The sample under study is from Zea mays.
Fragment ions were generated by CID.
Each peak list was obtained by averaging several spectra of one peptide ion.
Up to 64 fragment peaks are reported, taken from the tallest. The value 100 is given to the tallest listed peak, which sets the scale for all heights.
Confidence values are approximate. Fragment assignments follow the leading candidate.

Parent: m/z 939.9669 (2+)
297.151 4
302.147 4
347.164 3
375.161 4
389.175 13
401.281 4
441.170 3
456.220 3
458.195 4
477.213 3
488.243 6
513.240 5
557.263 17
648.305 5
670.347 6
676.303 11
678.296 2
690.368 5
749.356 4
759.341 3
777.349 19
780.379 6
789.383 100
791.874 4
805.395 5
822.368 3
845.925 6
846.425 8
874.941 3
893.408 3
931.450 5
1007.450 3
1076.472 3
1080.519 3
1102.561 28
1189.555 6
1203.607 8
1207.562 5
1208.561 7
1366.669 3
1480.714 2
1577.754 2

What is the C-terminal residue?
Arginine [R].

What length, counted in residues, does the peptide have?
It has 18 residues.

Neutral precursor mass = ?
Mass (neutral) 1877.919 Da, computed as (m/z − 1.00728) × 2.

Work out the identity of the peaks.
401.28 -> y3 | 690.37 -> y6 | 805.40 -> y7 | 1102.56 -> y10 | 1203.61 -> y11 | 1366.67 -> y12 | 1480.71 -> y14 | 1577.75 -> y15 | 789.38 -> y15^2+ | 845.93 -> y16^2+ | 302.15 -> b3 | 456.22 -> b5 | 513.24 -> b6 | 676.30 -> b7 | 777.35 -> b8 | 1189.56 -> b12 | 780.38 -> y15-18^2+ | 759.34 -> b8-18 | 648.31 -> a7 | 749.36 -> a8 | 931.45 -> prec-17^2+ | 375.16 -> int(PGGY) | 846.43 -> y16^2+ 13C

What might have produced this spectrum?
MGLPGGYTPSLDSSDLLR [99%]

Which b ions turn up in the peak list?
b3, b5, b6, b7, b8 and b12.

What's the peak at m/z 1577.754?
m/z 1577.754 is identified as y15, representing the last 15 residues (PGGYTPSLDSSDLLR), charge 1+.